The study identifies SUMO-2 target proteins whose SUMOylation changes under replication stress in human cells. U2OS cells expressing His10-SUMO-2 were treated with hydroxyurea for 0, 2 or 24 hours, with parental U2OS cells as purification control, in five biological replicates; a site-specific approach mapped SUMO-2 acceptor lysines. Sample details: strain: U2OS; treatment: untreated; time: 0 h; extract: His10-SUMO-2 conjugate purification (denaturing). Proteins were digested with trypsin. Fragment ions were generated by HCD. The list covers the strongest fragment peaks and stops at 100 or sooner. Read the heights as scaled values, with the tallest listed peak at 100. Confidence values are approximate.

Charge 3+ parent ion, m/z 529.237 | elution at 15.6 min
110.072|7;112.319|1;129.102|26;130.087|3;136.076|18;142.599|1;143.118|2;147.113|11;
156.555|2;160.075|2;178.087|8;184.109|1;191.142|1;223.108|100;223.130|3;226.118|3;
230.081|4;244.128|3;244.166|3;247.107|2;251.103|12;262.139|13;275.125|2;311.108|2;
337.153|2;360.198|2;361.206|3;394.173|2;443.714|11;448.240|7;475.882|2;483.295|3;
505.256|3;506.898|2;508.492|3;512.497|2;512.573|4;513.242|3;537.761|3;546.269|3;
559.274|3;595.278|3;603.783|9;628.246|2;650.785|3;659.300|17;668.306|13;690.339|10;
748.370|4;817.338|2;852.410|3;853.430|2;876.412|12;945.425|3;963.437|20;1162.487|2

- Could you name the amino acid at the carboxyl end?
  Lysine, written K.

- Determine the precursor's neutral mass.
  1584.689 Da, where the mass equals 3 times (m/z − 1.00728).

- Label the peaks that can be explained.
  129.102 y1-18; 130.087 y1-17; 136.076 immonium Y; 147.113 y1; 223.108 a2; 244.128 y2-18; 251.103 b2; 262.139 y2; 361.206 y3; 448.240 y4; 537.761 y10-17^2; 546.269 y10^2; 559.274 y5-17; 595.278 y11-17^2; 603.783 y11^2; 659.300 y12-18^2; 668.306 y12^2; 690.339 y6; 876.412 y8; 945.425 y9-18; 963.437 y9

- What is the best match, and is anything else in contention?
  SYEN(deam)KSGENQSVDK [99%]

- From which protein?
  FMR1-interacting protein NUFIP2 (NUFIP2, Q7Z417), residues 167 to 180.

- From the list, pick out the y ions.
  y1, y2, y3, y4, y6, y8, y9, y10, y11 and y12.

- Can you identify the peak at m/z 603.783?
  The ion y11^2 gives the peak at m/z 603.783; it corresponds to the last 11 residues (NKSGENQSVDK), charge 2+.

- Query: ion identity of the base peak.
  The ion observed at m/z 223.108 is a2. It represents the first 2 residues (SY), charge 1+, minus CO.